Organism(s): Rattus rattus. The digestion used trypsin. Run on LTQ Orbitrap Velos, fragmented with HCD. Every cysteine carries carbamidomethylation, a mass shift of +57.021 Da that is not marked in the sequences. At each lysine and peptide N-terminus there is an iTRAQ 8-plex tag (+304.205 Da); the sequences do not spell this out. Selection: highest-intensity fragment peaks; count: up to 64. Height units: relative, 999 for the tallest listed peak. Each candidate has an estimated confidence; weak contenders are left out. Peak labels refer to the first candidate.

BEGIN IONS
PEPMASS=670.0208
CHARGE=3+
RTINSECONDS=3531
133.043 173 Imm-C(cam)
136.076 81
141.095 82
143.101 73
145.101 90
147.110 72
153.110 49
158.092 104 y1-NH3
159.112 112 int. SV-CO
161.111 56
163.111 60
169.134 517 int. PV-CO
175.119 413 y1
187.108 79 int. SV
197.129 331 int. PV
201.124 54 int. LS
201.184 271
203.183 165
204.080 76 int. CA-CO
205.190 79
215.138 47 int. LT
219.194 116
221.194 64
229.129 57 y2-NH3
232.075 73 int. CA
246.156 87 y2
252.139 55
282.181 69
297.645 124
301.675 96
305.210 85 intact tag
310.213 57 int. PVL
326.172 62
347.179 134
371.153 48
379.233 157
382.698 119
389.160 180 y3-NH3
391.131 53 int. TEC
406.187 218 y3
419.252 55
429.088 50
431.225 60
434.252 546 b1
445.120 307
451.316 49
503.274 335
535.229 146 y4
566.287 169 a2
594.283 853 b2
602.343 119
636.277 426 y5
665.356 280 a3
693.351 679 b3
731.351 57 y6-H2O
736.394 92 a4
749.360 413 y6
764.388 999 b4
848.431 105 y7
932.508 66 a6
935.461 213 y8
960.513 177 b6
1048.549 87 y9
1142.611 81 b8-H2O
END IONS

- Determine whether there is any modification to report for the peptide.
  Nope.

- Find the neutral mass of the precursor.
  Neutral mass = 3 × (m/z − 1.00728) = 2007.041 Da.

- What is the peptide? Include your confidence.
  {"ECVAPVLSVLTECAR": "99%"}

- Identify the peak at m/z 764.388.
  m/z 764.388 is labelled b4, which refers to the first 4 residues (ECVA), charge 1+.

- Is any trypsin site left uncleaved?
  It has none.